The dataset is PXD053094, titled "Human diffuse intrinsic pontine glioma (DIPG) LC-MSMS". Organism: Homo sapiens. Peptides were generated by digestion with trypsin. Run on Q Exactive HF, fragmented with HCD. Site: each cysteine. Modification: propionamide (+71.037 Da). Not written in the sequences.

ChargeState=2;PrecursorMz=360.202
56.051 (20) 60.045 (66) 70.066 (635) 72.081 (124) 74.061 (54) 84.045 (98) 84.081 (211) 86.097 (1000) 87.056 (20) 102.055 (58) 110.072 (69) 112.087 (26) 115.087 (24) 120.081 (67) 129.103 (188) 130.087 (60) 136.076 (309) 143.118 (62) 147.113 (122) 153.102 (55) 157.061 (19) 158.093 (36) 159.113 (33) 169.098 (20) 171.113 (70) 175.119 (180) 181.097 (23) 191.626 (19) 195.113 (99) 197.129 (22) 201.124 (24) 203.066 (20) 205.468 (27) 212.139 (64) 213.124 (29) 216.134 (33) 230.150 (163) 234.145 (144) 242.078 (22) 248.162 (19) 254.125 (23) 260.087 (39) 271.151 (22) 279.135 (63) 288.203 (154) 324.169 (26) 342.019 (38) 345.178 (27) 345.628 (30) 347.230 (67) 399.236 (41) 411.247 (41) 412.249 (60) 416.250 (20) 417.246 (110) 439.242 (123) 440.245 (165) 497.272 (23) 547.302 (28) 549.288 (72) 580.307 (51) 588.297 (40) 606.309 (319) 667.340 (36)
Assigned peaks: 60.045 = Imm-S, 84.081 = Imm-K-17, 86.097 = Imm-L/I, 129.103 = y1-18, 130.087 = y1-17, 143.118 = a2, 147.113 = y1, 153.102 = b2-18, 171.113 = b2, 216.134 = y2-18, 230.150 = a3, 234.145 = y2, 242.078 = internal-GSD-18, 260.087 = internal-GSD, 347.230 = y3, 549.288 = y5, 588.297 = y6-18, 606.309 = y6
Leading candidate: LGSDISK
Confidence: 0.99
PTMs: none | Molecular formula: C30H54N8O12 | Protein: Helicase MOV-10 (MOV10, Q9HCE1) | Location: 95-101 | Neutral mass: 718.389 Da | Order taken from the database: S3-D4